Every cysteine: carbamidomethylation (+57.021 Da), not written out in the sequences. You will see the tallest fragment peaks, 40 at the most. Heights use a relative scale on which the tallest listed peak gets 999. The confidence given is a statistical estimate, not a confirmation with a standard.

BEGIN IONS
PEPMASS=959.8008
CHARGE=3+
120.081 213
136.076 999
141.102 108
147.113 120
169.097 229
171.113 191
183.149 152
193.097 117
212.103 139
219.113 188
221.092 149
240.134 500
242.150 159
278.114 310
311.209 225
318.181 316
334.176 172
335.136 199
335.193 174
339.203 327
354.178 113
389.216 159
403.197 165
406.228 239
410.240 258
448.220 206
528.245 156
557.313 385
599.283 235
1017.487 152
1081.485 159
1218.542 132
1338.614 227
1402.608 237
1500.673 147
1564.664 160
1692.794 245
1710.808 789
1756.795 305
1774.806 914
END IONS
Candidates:
1) IGYNPAAVAFVPISGW[+15.9949]HGDNM[+15.9949]LEASTK | 0.40
Peaks accounted for: Imm-F at 120.081; Imm-Y at 136.076; int(PA-CO) at 141.102; y(1) at 147.113; int(PA) at 169.097; b(2) at 171.113; int(GY-CO) at 193.097; int(NP) at 212.103; int(AF) at 219.113; int(GY) at 221.092; int(PAA) at 240.134; int(AAV) at 242.150; int(YN) at 278.114; int(VAF) at 318.181; b(3) at 334.176; int(GYN) at 335.136; y(3) at 335.193; int(PAAV) at 339.203; int(NPAA) at 354.178; int(AVAF) at 389.216; y(4) at 406.228; int(PAAVA) at 410.240; b(4) at 448.220; b(5)-NH3 at 528.245; int(PAAVAF) at 557.313; b(6)-NH3 at 599.283; y(10)-CH4SO at 1017.487; y(10) at 1081.485; y(11) at 1218.542; y(12)-H2O at 1402.608; y(14)-CH4SO at 1500.673; y(14) at 1564.664; y(16)-CH4SO at 1710.808; y(16)-H2O at 1756.795; y(16) at 1774.806

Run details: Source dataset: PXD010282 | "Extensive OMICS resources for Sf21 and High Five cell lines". Species listed for the study: Spodoptera frugiperda and Trichoplusia ni. Conditions of this sample: strain: Sf21; material: cells; extract: tryptic peptides, high pH reversed-phase prefractionated; method: MaxQuant Andromeda peak list, HCD FTMS. Cleavage enzyme: trypsin. Fragment peaks have been charge-reduced to 1+ wherever their charge could be determined.